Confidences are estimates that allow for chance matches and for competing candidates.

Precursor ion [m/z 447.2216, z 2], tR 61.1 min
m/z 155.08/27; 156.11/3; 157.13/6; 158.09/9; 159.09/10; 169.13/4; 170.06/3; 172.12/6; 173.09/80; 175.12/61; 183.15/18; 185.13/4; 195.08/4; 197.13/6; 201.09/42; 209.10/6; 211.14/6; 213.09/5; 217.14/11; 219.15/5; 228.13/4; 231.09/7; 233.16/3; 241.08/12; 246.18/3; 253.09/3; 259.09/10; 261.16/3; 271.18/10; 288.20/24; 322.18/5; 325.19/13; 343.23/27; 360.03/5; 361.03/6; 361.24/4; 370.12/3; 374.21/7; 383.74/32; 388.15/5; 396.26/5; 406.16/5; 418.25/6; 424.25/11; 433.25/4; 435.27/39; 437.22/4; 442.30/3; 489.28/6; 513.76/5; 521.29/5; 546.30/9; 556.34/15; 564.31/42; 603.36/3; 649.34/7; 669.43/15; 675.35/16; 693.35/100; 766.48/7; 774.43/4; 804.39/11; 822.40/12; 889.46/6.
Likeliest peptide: AEEEFLR
P(correct): 99%
PTMs: none
Chemical formula: C39H60N10O14
Calculated mass: 892.4290 Da
Explained intensity: 60%
Bond coverage: 6 of 6
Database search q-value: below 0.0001
Source protein: DNA repair protein RecN (recN, Q5LU51)
Position in protein: 185-191
Observed mass: 892.429 Da
Peak annotations: 693.35 is y5; 173.09 is a2; 175.12 is y1; 564.31 is y4; 201.09 is b2; 435.27 is y3; 288.20 is y2; 675.35 is y5-H2O; 822.40 is y6; 241.08 is int(EE-H2O); 804.39 is y6-H2O; 271.18 is y2-NH3; 259.09 is int(EE); 158.09 is y1-NH3; 546.30 is y4-H2O; 231.09 is int(EE-CO); 418.25 is y3-NH3; 388.15 is int(EEF-H2O); 406.16 is int(EEF); 261.16 is int(FL); 233.16 is int(FL-CO)

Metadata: Species in the dataset: Alteromonas macleodii and Ruegeria pomeroyi DSS-3. Conditions of this sample: strain: DSS-3; material: cells; medium: acetate. Proteins were subjected to digestion with trypsin. Instrument = Orbitrap Fusion.